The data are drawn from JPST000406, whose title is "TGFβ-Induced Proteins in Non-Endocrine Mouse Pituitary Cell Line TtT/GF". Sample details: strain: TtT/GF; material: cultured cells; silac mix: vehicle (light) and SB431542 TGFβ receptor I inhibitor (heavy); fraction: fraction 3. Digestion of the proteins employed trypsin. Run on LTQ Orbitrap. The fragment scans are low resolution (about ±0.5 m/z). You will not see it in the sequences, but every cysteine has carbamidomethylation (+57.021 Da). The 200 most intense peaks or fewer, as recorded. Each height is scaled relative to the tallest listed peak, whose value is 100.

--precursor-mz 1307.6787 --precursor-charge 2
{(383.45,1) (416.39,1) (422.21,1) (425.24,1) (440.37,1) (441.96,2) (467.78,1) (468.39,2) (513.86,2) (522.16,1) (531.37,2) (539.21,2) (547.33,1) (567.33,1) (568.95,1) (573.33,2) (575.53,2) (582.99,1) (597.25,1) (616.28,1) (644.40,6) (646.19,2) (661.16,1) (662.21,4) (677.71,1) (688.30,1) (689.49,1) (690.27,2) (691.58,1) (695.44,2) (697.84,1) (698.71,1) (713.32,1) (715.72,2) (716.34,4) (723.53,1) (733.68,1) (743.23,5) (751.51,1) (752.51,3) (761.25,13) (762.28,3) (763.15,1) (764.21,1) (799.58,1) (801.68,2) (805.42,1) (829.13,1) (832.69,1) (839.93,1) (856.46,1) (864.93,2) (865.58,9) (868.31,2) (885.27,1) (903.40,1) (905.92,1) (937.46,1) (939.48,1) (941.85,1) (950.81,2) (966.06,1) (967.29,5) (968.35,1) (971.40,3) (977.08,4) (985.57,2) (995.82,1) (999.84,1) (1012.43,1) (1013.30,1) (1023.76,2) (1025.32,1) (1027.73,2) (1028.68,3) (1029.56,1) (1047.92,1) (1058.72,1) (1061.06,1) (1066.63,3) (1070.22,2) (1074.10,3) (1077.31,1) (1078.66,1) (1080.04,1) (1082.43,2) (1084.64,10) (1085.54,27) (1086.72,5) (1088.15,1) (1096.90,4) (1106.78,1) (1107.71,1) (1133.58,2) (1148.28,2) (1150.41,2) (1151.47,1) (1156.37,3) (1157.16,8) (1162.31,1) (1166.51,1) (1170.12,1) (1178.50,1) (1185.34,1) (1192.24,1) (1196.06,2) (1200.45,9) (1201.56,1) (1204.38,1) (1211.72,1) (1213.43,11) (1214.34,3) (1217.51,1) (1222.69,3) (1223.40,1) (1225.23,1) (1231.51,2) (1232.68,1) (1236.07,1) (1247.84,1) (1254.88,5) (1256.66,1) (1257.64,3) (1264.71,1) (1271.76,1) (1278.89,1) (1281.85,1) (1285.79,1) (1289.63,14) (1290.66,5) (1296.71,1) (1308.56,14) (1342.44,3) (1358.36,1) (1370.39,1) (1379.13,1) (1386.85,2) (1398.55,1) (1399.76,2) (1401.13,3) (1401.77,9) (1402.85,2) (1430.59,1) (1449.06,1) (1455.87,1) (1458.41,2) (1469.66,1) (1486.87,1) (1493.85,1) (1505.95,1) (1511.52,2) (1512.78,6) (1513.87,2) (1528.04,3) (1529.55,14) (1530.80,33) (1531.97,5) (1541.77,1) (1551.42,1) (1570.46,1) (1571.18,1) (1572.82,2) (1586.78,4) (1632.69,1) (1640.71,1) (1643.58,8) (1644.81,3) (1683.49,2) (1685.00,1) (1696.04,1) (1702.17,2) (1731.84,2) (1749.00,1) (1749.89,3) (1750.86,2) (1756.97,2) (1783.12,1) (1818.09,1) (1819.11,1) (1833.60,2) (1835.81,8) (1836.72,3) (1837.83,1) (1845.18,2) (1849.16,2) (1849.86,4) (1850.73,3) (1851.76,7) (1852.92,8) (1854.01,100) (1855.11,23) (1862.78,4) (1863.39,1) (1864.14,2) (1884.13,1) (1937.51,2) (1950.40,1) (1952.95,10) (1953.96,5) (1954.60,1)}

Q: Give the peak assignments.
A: 468.39 y4; 695.44 y6 +QV; 752.51 y7 +G; 865.58 y8 +L; 1028.68 y9 +Y; 1085.54 y10 +G; 1257.64 y12 +TA; 1401.77 y14 +SG; 1530.80 y15 +E; 1756.97 y17 +LI; 1854.01 y18 +P; 1952.95 y19 +V; 977.08 y19^2; 1070.22 y21^2 +AD; 662.21 b6; 761.25 b7 +V; 971.40 b9 +PL; 1084.64 b10 +I; 1213.43 b11 +E; 1529.55 b15; 1586.78 b16 +G; 1749.89 b17 +Y; 1862.78 b18 +L; 1512.78 y15-H2O; 1835.81 y18-H2O; 644.40 b6-H2O; 743.23 b7-H2O; 1066.63 b10-H2O; 762.28 b7 iso1; 1029.56 y9 iso1; 1086.72 y10 iso1; 1214.34 b11 iso1; 1402.85 y14 iso1; 1513.87 y15-H2O iso1; 1531.97 y15 iso1; 1750.86 b17 iso1; 1836.72 y18-H2O iso1; 1855.11 y18 iso1; 1953.96 y19 iso1

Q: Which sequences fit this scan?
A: MCLAADVPLIESGTAGYLGQVTTIK[Label:13C(6)]
Match confidence: confident

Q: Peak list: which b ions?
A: b6, b7, b9, b10, b11, b15, b16, b17 and b18.